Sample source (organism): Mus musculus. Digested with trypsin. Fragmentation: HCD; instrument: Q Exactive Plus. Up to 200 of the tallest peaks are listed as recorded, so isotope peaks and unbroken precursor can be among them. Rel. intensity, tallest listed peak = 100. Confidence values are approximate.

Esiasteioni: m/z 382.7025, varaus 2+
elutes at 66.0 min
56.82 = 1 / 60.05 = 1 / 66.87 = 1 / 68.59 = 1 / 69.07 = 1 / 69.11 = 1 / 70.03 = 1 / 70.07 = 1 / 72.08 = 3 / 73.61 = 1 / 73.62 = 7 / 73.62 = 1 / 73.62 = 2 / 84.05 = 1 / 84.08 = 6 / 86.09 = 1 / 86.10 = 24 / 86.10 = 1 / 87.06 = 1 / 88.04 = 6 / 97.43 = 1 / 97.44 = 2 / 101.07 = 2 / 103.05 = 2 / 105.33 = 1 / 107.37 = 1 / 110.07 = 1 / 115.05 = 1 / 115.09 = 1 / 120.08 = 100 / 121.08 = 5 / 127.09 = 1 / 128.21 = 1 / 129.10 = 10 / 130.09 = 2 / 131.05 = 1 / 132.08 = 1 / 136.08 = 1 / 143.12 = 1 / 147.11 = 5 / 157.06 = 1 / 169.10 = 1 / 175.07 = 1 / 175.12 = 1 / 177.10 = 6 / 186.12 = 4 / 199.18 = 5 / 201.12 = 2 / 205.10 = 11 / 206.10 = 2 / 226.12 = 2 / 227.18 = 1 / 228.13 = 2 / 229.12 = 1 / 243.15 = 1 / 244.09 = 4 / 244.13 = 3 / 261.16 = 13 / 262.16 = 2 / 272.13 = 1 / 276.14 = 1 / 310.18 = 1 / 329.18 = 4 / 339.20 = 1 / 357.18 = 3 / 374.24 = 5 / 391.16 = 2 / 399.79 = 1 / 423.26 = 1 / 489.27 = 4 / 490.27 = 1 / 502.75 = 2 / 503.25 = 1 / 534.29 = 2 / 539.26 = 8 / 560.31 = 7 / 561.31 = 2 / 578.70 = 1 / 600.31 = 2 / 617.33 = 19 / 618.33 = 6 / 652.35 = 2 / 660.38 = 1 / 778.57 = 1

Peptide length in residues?
7 residues in total.

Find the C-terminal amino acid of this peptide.
Lysine (K).

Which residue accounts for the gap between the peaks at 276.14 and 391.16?
Observed difference: 115.02. Matching residue: aspartate (D). Residue mass: 115.03.

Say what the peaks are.
  147.11 y1
  261.16 y2
  374.24 y3
  489.27 y4
  560.31 y5
  617.33 y6
  205.10 b2
  276.14 b3
  391.16 b4
  129.10 y1-H2O
  130.09 y1-NH3
  243.15 y2-H2O
  244.13 y2-NH3
  600.31 y6-NH3
  177.10 a2
  201.12 DI-CO internal
  228.13 IN internal
  229.12 DI internal
  244.09 GAD internal
  357.18 GADI internal
  84.08 imm(K-NH3)
  86.10 imm(L/I)
  87.06 imm(N)
  88.04 imm(D)
  120.08 imm(F)
  121.08 imm(F) isotope
  206.10 b2 isotope
  262.16 y2 isotope
  490.27 y4 isotope
  561.31 y5 isotope
  618.33 y6 isotope

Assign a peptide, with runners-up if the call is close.
FGADINK
Assignment confidence: high

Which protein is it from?
Synaptonemal complex protein 3 (Sycp3, P70281), residues 95 to 101.

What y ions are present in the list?
y1, y2, y3, y4, y5 and y6.

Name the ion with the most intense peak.
The peak at m/z 120.08 is the ion imm(F), which here means the immonium ion of phenylalanine.